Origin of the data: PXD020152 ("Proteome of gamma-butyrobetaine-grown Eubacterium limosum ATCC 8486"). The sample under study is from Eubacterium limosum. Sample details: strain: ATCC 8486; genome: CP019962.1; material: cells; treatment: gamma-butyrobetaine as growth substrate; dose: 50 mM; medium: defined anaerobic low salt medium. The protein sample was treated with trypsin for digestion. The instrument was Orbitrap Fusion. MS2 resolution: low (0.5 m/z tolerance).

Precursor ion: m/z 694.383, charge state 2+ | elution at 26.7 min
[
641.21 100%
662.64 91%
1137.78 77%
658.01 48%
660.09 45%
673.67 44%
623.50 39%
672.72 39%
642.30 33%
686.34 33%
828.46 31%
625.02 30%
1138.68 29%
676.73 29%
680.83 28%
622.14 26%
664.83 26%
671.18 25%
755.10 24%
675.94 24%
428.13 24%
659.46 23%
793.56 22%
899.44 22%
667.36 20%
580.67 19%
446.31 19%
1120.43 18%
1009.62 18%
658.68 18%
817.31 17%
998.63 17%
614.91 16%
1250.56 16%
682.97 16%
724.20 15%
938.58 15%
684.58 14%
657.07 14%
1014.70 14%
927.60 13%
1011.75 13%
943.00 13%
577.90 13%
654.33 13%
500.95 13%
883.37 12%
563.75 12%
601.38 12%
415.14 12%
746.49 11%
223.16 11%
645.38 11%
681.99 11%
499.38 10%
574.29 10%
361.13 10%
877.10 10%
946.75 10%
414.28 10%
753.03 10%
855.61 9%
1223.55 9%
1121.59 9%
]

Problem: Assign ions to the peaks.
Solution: 446.31 y4, 724.20 y6 +YD, 938.58 y8 +TL, 1009.62 y9 +A, 1137.78 y10 +Q, 1250.56 y11 +I, 361.13 b3-H2O, 1223.55 b11-H2O, 223.16 a2, 686.34 prec-NH3(2+), 1138.68 y10+i

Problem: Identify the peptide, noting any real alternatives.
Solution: HIQATLYDVTVK
P(correct): 99%

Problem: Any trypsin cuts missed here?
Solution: There are none.

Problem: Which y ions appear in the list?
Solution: y4, y6, y8, y9, y10 and y11.

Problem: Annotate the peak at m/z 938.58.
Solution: m/z 938.58 is labelled y8, which refers to the last 8 residues (TLYDVTVK), charge 1+.

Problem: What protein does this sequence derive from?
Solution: Pirin family protein (PTZ04_07825, A0ABT5UMK0), residues 168 to 179 (shared; other genes: 2).